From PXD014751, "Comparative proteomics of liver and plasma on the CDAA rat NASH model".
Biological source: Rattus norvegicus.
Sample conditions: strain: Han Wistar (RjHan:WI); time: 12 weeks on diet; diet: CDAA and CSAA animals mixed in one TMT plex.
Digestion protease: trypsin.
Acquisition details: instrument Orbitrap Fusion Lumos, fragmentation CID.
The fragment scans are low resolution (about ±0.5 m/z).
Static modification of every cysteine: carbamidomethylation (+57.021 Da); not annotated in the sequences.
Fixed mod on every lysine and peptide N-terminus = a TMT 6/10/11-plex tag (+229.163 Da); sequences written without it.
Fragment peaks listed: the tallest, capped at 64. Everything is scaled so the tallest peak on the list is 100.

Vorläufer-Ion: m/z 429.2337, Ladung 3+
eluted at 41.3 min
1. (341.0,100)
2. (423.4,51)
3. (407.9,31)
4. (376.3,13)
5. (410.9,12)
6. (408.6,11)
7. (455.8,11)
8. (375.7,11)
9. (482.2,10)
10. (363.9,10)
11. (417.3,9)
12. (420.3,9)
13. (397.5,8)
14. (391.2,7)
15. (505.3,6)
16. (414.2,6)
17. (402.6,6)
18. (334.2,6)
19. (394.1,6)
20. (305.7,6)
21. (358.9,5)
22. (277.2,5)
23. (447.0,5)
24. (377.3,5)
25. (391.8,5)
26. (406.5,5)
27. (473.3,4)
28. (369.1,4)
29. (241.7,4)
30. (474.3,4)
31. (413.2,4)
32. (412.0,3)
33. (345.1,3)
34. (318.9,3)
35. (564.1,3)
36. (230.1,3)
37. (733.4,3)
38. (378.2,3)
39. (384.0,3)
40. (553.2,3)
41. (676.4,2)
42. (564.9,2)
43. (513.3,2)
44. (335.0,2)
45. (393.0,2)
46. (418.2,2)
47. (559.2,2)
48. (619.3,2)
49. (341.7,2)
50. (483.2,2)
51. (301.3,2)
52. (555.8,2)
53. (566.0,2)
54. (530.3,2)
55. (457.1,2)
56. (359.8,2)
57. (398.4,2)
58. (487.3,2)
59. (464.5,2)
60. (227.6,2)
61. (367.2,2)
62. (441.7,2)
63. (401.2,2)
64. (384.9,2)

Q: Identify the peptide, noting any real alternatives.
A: DHAGGNEK
Match probability: 0.99

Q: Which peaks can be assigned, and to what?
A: 345.1 [b1] | 376.3 [y1] | 377.3 [y1 isotope] | 423.4 [precursor-H2O 3+] | 455.8 [b7 2+] | 482.2 [b2] | 483.2 [b2 isotope] | 505.3 [y2] | 553.2 [b3] | 619.3 [y3] | 676.4 [y4] | 733.4 [y5]

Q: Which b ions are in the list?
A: b1, b2, b3 and b7.

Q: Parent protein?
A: Hydroxyacylglutathione hydrolase, mitochondrial (Hagh, O35952), residues 107 to 114.

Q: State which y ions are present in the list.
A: y1, y2, y3, y4 and y5.